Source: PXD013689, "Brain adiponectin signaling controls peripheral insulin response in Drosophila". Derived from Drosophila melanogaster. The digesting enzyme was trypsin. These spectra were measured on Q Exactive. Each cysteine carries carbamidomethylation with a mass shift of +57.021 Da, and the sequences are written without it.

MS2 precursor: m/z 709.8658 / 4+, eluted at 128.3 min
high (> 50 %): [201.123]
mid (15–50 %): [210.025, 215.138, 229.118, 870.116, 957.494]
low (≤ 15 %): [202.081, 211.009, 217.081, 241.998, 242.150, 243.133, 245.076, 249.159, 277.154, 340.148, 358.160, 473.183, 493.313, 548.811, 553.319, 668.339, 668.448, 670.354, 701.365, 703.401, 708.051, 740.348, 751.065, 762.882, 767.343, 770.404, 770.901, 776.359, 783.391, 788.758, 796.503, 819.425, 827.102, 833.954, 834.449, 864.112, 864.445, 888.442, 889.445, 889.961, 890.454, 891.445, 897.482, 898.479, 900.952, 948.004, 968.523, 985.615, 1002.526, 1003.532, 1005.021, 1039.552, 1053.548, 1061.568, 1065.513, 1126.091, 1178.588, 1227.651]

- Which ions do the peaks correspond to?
  553.319 y4, 668.339 y5 +D, 897.482 y7 +TK, 968.523 y8 +A, 548.811 y9^2 +K, 670.354 y11^2 +QD, 770.404 y13^2 +AE, 834.449 y14^2 +K, 898.479 y15^2 +Q, 948.004 y16^2 +V, 1005.021 y17^2 +N, 1061.568 y18^2 +L, 708.051 y18^3, 1126.091 y19^2 +E, 751.065 y19^3, 788.758 y20^3 +L, 827.102 y21^3 +D, 870.116 y22^3 +E, 229.118 b2 +DI, 358.160 b3 +E, 473.183 b4 +D, 889.961 y15-NH3^2, 340.148 b3-H2O, 201.123 a2, 215.138 IE-CO internal, 217.081 ED-CO internal, 242.150 QI internal, 243.133 IE internal, 245.076 ED internal, 770.901 y13^2 13C

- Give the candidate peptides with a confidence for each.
  DIEDLELNVQKAEQDKATKDHQIR
Probability correct: 99%
Alternative assignments: nothing close

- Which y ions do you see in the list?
  y4, y5, y7, y8, y9, y11, y13, y14, y15, y16, y17, y18, y19, y20, y21 and y22.

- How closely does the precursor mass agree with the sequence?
  Theoretical m/z 709.8663; mass error -0.8 ppm.

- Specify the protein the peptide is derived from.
  Myosin heavy chain, muscle (Mhc, P05661), residues 952 to 975; number of other genes with the same peptide: 2.